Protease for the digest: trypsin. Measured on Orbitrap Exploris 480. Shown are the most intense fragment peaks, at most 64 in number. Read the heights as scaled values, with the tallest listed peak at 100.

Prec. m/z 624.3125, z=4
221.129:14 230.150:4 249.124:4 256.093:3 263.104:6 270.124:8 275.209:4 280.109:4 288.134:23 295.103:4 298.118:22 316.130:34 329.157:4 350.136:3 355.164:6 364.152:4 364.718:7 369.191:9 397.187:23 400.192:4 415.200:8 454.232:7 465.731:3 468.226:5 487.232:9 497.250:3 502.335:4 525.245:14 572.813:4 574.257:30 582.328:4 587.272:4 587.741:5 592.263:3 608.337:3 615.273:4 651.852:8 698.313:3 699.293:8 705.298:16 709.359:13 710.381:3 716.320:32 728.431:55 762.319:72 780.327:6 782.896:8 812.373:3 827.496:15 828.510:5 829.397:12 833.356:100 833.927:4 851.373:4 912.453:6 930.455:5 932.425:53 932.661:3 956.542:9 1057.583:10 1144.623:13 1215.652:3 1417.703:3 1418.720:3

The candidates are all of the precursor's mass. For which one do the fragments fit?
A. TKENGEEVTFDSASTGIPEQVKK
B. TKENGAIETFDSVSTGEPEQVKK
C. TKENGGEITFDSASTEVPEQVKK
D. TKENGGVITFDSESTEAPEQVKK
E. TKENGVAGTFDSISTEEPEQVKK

C fits best.

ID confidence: near certain, 99%
Peak annotations:
| m/z | ion |
|---|---|
| 230.150 | b2 |
| 275.209 | y2 |
| 350.136 | int FDS |
| 364.152 | int TFD |
| 364.718 | y6++ |
| 415.200 | b8++ |
| 454.232 | int VPEQ |
| 465.731 | b9++ |
| 502.335 | y4 |
| 572.813 | y10++ |
| 582.328 | int PEQVK |
| 587.272 | b6 |
| 608.337 | y11++ |
| 651.852 | y12++ |
| 698.313 | b7-H2O |
| 699.293 | b7-NH3 |
| 709.359 | y13++ |
| 716.320 | b7 |
| 728.431 | y6 |
| 782.896 | y14++ |
| 812.373 | b8-NH3 |
| 827.496 | y7 |
| 829.397 | b8 |
| 912.453 | b9-H2O |
| 930.455 | b9 |
| 932.425 | b18++ |
| 956.542 | y8 |
| 1057.583 | y9 |
| 1144.623 | y10 |
| 1215.652 | y11 |
| 1417.703 | y13 |